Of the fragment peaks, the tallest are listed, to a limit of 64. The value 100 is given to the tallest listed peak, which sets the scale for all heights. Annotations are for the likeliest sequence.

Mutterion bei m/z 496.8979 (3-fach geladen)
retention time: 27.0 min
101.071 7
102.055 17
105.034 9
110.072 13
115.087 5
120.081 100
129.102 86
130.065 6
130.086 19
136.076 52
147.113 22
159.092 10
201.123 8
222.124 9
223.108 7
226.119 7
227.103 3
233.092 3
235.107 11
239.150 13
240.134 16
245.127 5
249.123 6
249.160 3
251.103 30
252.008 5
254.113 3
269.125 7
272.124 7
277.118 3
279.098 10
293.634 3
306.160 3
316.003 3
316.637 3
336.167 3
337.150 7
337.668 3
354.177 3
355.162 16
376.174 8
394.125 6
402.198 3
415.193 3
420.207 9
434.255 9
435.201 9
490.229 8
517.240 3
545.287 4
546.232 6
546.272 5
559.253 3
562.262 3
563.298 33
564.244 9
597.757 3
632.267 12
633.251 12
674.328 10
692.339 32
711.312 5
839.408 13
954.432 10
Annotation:
ion	m/z
y1 +K	147.11
y3 +RM	434.26
y4 +E	563.30
y5 +E	692.34
y6 +F	839.41
y6++	420.21
y7 +D	954.43
y8++ +Y	559.25
y1-H2O	129.10
y1-NH3	130.09
y4-H2O	545.29
y4-NH3	546.27
y5-H2O	674.33
y5-H2O++	337.67
b2-H2O	239.15
b2-NH3	240.13
b2-H2O++	120.08
b3-H2O	354.18
b3-NH3	355.16
b4-H2O	517.24
b5-H2O	632.27
b5-NH3	633.25
b5-H2O++	316.64
b9-NH3++	597.76
a1	101.07
int(FE-CO)	249.12
int(DY-CO)	251.10
int(FE)	277.12
int(DY)	279.10
int(DYD)	394.13
int(EER)	415.19
int(EERM)	546.23
int(FEER)	562.26
imm E	102.06
imm Y	136.08
Rank 1: QKDYDFEERMK (prob. 99%)
Modifications: none
Calculated mass: 1487.6715 Da
Bonds covered: 7 of 10
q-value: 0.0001
Species: Mus musculus

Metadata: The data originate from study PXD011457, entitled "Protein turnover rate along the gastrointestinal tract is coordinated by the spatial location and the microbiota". In terms of species, the sample is from Mus musculus. The protease used was trypsin. Fragmentation was done with HCD.